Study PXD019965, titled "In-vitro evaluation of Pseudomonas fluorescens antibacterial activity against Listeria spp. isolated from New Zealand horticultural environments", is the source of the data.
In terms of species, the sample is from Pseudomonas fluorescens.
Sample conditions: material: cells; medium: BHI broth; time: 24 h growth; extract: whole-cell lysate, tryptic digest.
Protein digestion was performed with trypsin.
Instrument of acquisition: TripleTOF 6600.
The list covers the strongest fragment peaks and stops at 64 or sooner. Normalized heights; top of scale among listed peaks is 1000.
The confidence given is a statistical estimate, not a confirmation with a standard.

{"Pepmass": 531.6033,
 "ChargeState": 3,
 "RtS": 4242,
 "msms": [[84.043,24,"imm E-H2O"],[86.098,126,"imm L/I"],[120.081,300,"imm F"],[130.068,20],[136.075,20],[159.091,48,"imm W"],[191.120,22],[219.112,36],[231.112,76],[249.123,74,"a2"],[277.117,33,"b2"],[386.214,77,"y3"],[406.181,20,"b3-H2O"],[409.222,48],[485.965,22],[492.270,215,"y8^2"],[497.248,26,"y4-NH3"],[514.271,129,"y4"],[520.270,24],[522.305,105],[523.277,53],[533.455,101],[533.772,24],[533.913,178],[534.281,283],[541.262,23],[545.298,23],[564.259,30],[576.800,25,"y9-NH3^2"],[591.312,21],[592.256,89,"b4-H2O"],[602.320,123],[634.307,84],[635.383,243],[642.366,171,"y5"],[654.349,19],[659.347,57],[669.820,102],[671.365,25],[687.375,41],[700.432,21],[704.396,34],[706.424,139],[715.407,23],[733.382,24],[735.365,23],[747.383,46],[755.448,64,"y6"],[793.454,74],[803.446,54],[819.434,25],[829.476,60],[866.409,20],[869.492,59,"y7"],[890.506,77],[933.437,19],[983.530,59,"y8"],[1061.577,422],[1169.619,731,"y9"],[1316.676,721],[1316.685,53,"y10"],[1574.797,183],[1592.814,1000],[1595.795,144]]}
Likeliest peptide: EFFWNNIKQPNR
Estimated probability: 99%
Modified residues: none; Formula: C74H105N21O19; Precursor mass error: -0.9 ppm; Backbone bonds with an ion: 8 of 11; Observed mass: 1591.788 Da